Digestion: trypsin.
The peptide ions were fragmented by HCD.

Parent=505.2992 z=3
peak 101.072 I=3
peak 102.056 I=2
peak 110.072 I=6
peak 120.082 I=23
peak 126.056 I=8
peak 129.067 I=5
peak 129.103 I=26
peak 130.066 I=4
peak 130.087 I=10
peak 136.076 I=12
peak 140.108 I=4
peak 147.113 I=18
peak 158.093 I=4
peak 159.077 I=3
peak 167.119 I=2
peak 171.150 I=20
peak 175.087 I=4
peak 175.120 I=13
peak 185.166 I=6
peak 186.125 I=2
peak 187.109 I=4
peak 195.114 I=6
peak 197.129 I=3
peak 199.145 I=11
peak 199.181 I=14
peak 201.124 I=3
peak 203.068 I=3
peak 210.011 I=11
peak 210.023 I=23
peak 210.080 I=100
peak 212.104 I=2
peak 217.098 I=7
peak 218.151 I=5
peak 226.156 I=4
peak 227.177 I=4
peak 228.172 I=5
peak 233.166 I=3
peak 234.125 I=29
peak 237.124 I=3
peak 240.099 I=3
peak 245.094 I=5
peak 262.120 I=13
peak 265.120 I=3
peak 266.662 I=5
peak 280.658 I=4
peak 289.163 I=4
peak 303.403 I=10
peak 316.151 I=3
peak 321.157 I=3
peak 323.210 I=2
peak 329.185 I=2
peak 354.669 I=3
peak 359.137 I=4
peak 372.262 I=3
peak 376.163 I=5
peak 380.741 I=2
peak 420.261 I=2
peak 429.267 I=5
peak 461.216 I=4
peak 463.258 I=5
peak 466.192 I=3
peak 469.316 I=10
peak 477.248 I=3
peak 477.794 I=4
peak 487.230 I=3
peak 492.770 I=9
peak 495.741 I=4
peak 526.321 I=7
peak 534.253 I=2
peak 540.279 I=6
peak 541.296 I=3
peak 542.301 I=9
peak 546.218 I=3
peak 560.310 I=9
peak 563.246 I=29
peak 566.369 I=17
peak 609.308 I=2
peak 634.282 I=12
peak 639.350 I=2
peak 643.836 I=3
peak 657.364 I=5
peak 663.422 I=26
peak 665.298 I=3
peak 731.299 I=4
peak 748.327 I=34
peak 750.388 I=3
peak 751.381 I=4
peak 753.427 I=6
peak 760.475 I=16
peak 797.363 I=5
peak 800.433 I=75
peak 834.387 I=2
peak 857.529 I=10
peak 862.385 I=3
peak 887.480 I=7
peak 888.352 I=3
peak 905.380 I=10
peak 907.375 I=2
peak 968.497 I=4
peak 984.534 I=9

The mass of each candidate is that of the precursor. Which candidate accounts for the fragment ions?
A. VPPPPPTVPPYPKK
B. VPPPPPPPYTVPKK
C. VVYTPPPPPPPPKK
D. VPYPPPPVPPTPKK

C
Series b and y, matched ions: 3 for A, 3 for B, 15 for C and 3 for D.

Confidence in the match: almost certain
Fragment assignments: y1-H2O (129.10), y1-NH3 (130.09), immonium Y (136.08), y1 (147.11), a2 (171.15), b2 (199.15), internal-PPK (323.21), y3 (372.26), y7^2 (380.74), internal-PPPK (420.26), y8^2 (429.27), b4 (463.26), y4 (469.32), y9^2 (477.79), y10^2 (526.32), b5-H2O (542.30), b5 (560.31), y5 (566.37), b6-H2O (639.35), b6 (657.36), y6 (663.42), y7 (760.48), y8 (857.53)